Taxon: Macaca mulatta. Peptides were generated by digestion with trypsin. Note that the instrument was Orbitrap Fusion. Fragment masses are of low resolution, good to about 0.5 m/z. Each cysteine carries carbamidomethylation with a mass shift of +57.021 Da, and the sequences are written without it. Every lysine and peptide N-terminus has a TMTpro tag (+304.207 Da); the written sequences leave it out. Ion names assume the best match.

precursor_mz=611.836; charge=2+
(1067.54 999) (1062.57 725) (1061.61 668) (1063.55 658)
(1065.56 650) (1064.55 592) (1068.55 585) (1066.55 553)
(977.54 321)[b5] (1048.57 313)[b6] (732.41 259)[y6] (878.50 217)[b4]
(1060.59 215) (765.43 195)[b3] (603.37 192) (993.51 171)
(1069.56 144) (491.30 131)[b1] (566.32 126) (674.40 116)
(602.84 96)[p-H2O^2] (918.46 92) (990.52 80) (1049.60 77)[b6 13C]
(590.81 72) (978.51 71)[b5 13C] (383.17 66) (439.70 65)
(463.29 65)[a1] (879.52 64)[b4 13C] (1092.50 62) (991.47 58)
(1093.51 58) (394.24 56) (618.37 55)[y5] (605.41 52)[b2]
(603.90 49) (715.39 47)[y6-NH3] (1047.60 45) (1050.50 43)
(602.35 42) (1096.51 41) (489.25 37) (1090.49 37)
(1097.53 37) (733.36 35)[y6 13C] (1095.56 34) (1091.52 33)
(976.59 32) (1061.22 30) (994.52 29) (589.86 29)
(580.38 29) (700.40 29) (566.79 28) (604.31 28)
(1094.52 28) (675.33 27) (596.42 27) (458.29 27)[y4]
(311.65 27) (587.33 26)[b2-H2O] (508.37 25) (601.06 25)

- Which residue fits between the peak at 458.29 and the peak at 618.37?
  Taking the difference yields 160.08, in agreement with cysteine (C) with carbamidomethylation, residue mass 160.03.

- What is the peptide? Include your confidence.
  WNCLVAR
Match probability: 99%

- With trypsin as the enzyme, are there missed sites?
  No missed sites.

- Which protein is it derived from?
  Dipeptidyl peptidase 4 (DPP4, F6VRB0), residues 337 to 343; the same sequence is also encoded elsewhere (other genes: 1).

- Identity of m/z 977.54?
  m/z 977.54 is identified as b5, representing the first 5 residues (WNCLV), charge 1+.